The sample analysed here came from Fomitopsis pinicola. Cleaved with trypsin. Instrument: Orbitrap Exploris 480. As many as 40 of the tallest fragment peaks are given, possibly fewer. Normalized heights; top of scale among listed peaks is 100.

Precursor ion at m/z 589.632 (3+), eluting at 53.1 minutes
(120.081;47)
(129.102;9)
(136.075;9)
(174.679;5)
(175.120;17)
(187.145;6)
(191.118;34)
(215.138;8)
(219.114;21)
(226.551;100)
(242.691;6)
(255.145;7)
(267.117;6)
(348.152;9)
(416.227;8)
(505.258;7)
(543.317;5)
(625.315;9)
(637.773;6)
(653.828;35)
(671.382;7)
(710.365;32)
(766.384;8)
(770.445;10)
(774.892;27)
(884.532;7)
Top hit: AFEIGSGFRGTEVPGSR [highly likely, 90%]
Modifications: none
Calculated monoisotopic mass: 1765.8747 Da
Explained intensity: 56%
Bonds covered: 6 of 16
From protein: Chorismate synthase (FOMPIDRAFT_1127222, S8F8U7)
Position in protein: 270-286
Measured neutral mass: 1765.874 Da
Stretches of unproven order: A1-F2, S6-V13, P14-S16
Matched peaks:
(120.081;47) immonium F
(129.102;9) unassigned
(136.075;9) unassigned
(174.679;5) unassigned
(175.120;17) y1
(187.145;6) unassigned
(191.118;34) a2
(215.138;8) unassigned
(219.114;21) b2
(226.551;100) unassigned
(242.691;6) unassigned
(255.145;7) unassigned
(267.117;6) unassigned
(348.152;9) b3
(416.227;8) y4
(505.258;7) unassigned
(543.317;5) unassigned
(625.315;9) y12++
(637.773;6) unassigned
(653.828;35) y13++
(671.382;7) unassigned
(710.365;32) y14++
(766.384;8) y15-NH3++
(770.445;10) unassigned
(774.892;27) y15++
(884.532;7) unassigned